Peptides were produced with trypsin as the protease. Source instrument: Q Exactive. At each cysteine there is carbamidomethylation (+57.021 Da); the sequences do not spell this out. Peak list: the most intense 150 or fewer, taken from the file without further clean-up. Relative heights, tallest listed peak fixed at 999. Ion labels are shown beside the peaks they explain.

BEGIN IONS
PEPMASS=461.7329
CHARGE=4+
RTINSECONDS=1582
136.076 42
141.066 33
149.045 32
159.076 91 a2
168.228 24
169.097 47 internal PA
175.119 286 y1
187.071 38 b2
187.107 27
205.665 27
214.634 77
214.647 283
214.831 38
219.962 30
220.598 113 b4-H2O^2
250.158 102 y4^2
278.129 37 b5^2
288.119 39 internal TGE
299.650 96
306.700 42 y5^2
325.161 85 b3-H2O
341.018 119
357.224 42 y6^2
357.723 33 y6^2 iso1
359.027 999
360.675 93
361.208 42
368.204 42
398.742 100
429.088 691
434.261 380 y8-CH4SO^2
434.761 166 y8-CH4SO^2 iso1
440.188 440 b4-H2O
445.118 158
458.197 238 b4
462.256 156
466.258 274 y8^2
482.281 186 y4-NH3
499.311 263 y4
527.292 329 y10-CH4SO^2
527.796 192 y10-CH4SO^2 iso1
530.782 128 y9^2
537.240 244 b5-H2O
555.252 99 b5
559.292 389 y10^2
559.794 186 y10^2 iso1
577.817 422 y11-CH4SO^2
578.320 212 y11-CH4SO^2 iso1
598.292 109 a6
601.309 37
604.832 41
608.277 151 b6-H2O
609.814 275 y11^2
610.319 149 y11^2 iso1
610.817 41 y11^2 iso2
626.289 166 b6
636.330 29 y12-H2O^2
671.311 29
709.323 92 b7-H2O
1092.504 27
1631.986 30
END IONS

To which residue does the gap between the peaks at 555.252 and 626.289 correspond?
Gap 71.037: alanine (A), residue mass 71.037.

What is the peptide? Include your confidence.
EGRN(+0.98)PATGEAM(+15.99)TIPARR
Estimated confidence: firm, 99%

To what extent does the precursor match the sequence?
That is an error of +1.0 ppm, since the calculated m/z is 461.7324.